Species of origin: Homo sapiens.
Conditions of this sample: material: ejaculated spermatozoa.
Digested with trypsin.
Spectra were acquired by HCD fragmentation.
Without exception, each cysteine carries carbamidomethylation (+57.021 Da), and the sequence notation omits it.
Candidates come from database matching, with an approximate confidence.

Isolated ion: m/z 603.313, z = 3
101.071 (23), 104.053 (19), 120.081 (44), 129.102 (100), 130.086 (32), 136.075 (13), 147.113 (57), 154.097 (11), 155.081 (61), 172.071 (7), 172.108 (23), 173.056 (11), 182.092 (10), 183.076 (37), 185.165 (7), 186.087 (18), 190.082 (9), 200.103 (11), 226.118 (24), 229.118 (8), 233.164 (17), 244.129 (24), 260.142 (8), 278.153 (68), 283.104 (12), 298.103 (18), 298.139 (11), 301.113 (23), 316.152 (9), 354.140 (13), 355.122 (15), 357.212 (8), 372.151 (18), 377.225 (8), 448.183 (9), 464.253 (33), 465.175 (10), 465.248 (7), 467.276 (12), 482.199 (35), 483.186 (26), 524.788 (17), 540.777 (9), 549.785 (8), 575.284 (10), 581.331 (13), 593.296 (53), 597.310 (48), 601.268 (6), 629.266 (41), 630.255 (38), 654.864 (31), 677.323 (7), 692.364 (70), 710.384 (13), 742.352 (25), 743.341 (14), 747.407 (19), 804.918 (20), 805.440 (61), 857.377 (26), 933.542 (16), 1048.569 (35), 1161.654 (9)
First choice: QAN[Deamidated]GQFIDKLVESVMK
Match confidence: very strong
Chemical formula: C79H130N20O26S
Monoisotopic mass: 1806.9186 Da
Share of listed intensity explained: 87%
Bond coverage: 14 of 15
Observed mass: 1806.917 Da
Residues whose order the peaks leave open: Q1-A2
Ion assignments: 101.071 (a1+) | 104.053 (immonium M) | 120.081 (immonium F) | 129.102 (y1-H2O+) | 130.086 (y1-NH3+) | 147.113 (y1+) | 172.108 (a2+) | 173.056 (N[Deamidated]G internal) | 182.092 (b2-H2O+) | 183.076 (b2-NH3+) | 186.087 (GQ internal) | 200.103 (b2+) | 229.118 (ID internal) | 244.129 (DK internal) | 260.142 (y2-H2O+) | 278.153 (y2+) | 298.103 (b3-NH3+) | 298.139 (VES-H2O internal) | 301.113 (N[Deamidated]GQ internal) | 316.152 (VES internal) | 354.140 (b4-H2O+) | 355.122 (b4-NH3+) | 357.212 (IDK internal) | 372.151 (b4+) | 377.225 (y3+) | 448.183 (N[Deamidated]GQF internal) | 464.253 (y4+) | 467.276 (y8++) | 482.199 (b5-H2O+) | 483.186 (b5-NH3+) | 524.788 (y9++) | 549.785 (b10-H2O++) | 575.284 (y5-H2O+) | 581.331 (y10++) | 593.296 (y5+) | 597.310 (precursor-H2O+++) | 629.266 (b6-H2O+) | 630.255 (b6-NH3+) | 654.864 (y11++) | 692.364 (y6+) | 710.384 (y12-NH3++) | 742.352 (b7-H2O+) | 743.341 (b7-NH3+) | 747.407 (y13++) | 804.918 (y14++) | 805.440 (y7+) | 857.377 (b8-H2O+) | 933.542 (y8+) | 1048.569 (y9+) | 1161.654 (y10+)